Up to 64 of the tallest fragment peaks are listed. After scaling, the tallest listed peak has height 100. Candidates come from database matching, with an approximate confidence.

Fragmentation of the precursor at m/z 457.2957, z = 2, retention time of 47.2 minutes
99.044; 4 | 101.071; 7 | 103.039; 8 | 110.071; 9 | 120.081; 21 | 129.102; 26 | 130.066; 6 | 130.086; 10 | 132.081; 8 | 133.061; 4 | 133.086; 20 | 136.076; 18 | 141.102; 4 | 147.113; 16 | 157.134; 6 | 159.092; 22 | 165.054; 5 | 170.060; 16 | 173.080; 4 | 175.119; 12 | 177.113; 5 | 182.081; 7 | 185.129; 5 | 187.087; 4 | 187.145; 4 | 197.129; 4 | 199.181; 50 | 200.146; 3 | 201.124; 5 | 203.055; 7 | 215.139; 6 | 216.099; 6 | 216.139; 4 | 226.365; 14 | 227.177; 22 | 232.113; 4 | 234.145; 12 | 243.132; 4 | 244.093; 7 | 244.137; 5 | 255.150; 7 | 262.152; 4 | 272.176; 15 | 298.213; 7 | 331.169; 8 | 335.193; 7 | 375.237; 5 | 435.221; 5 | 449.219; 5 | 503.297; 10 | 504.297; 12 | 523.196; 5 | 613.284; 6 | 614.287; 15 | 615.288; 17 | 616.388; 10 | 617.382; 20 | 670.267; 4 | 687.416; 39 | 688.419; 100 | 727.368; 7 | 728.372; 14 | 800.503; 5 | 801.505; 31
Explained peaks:
175.119: y1
262.152: y2
375.237: y3
503.297: y4
687.416: y6
800.503: y7
227.177: b2
298.213: b3
199.181: a2
101.071: imm(Q)
Best hit: ILALQLSR
Confidence in the match: 99%
Alternative assignments: none
Formula: C41H76N12O11
Precursor error: +1.3 ppm
Backbone bonds with an ion: 7 of 7
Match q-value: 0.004
Protein match: Inositol 1,4,5-trisphosphate-gated calcium channel ITPR3 (ITPR3, Q14573)
Protein positions: 2055-2062
Neutral mass: 912.577 Da
Order not fixed by the main ion series: none

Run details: Biological source: Homo sapiens. Proteins were digested with trypsin. Instrument: Orbitrap Exploris 480, HCD.